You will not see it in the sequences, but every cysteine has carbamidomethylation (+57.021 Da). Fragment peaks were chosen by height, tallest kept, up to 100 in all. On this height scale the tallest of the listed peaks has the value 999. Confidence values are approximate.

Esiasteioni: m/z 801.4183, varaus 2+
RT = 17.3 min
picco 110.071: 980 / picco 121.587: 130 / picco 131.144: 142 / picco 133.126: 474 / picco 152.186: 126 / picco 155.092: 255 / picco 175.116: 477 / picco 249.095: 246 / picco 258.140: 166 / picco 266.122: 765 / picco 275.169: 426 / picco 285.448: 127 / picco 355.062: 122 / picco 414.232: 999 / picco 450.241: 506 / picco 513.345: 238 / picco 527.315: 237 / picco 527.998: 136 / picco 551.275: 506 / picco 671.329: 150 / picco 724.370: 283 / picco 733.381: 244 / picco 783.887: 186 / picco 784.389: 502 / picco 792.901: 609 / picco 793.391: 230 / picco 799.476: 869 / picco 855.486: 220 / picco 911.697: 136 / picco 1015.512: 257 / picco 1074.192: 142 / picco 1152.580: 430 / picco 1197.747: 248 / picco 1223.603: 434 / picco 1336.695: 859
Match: HQLAHCAAAEKPLR
ID confidence: 0.90
Formula: C68H112N24O19S | Share of listed intensity explained: 45% | Bonds covered: 5 of 13 | Taxon: Homo sapiens | Observed mass: 1600.822 Da | Stretches of unproven order: H1-Q2, L3-A4, H5-C6, A7-E10, K11-L13
Explained peaks: 110.07 [immonium H]; 1336.70 [y12]; 266.12 [b2]; 792.90 [prec-NH3^2+]; 450.24 [b4]; 175.12 [y1]; 1152.58 [y10]; 724.37 [y13-NH3^2+]; 249.10 [b2-NH3]; 513.35 [y4]; 855.49 [y8]; 258.14 [internal-EK]

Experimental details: Source species: Homo sapiens. enzyme=trypsin. Fragmentation type: HCD.